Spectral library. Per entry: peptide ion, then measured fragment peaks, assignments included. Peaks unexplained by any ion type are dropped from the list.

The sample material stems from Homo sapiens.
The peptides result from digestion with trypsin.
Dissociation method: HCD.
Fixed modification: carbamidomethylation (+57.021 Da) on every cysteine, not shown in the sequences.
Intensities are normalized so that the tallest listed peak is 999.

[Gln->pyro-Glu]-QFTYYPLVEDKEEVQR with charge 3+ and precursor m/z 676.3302
	120.08,"39" immonium F
	136.08,"477" immonium Y
	175.12,"44" y1+
	183.15,"93" int PL-CO
	211.14,"140" int PL
	231.11,"41" a2+
	233.13,"21" int YP-CO
	237.12,"120" int TY-CO
	259.11,"33" b2+
	261.12,"31" int YP
	265.12,"47" int TY
	303.18,"19" y2+
	310.21,"62" int PLV
	332.16,"30" a3+
	342.14,"51" b3-H2O+
	360.15,"176" b3+
	374.21,"28" int YPL
	402.24,"34" y3+
	439.26,"33" int PLVE
	452.23,"25" y7++
	473.27,"22" int YPLV
	495.22,"73" a4+
	505.21,"109" b4-H2O+
	507.74,"35" y8-H2O++
	516.75,"28" y8++
	523.22,"71" b4+
	531.29,"55" y4+
	554.28,"36" int PLVED
	566.28,"165" y9++
	622.83,"94" y10++
	660.33,"89" y5+
	662.34,"43" y11-H2O++
	671.35,"999" y11++
	682.38,"14" int PLVEDK
	743.88,"27" y12-H2O++
	752.88,"507" y12++
	788.42,"99" y6+
	834.41,"67" y13++
	885.44,"17" y7-H2O+
	903.45,"109" y7+
	1014.48,"16" y8-H2O+
	1032.49,"191" y8+
	1131.56,"149" y9+
	1244.65,"47" y10+
	1341.71,"33" y11+
Confidence: very high